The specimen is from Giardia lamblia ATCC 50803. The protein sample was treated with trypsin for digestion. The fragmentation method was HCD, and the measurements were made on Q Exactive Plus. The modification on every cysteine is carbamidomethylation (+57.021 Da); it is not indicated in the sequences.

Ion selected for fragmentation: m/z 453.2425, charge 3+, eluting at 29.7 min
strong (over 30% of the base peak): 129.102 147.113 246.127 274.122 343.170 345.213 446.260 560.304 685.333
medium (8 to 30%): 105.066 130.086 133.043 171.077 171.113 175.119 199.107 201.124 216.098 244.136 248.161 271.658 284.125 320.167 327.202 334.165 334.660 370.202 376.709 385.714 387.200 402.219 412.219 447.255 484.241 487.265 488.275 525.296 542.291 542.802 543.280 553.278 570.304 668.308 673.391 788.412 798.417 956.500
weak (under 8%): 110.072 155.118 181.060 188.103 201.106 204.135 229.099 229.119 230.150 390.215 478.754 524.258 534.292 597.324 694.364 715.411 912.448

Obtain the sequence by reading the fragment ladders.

Precursor m/z 453.2425 at 3+ works out to 1356.706 Da neutral mass.

The y ions, taken from the C-terminus, build up from water plus a proton (19.018):
y1 147.113: +128.095 = K
y2 248.161: +101.048 = T
y3 345.213: +97.052 = P
y4 446.260: +101.047 = T
y5 560.304: +114.044 = N
y6 673.391: +113.087 = L/I
y7 788.412: +115.021 = D
y9 956.500: +168.088 = a gap, perhaps A + P
From the last y ion to the whole peptide (MH+): 401.21 = an unread stretch

Reading the b ions from the N-terminus, with a proton (1.007) as the start:
b2 274.122: +273.115 = a gap, perhaps C(+57.02) + L/I, or S + W
b3 402.219: +128.097 = K
b5 570.304: +168.085 = a gap, perhaps A + P
b6 685.333: +115.029 = D
b7 798.417: +113.084 = L/I

Putting the steps together: [273.115 Da]K[168.085 Da]DLNTPTK. This is not a full sequence. L is written for L/I.

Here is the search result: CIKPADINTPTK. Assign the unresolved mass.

The gap of 273.115 is C[Carbamidomethyl]I, calculated 273.115.
The gap of 168.085 is PA, calculated 168.090.
Its calculated mass is 1356.707 Da, and the precursor gives 1356.706.

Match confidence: 99%
Matched peaks:
147.113  y1
248.161  y2
345.213  y3
446.260  y4
560.304  y5
673.391  y6
788.412  y7
956.500  y9
478.754  y9 2+
542.802  y10 2+
274.122  b2
402.219  b3
570.304  b5
685.333  b6
343.170  b6 2+
798.417  b7
129.102  y1-H2O
130.086  y1-NH3
230.150  y2-H2O
327.202  y3-H2O
542.291  y5-H2O
543.280  y5-NH3
534.292  y10-NH3 2+
553.278  b5-NH3
668.308  b6-NH3
334.165  b6-H2O 2+
334.660  b6-NH3 2+
133.043  a1
246.127  a2
171.113  internal-TP-CO
188.103  internal-NT-CO
199.107  internal-TP
201.124  internal-DI-CO
216.098  internal-NT
229.119  internal-DI
284.125  internal-PAD
412.219  internal-KPAD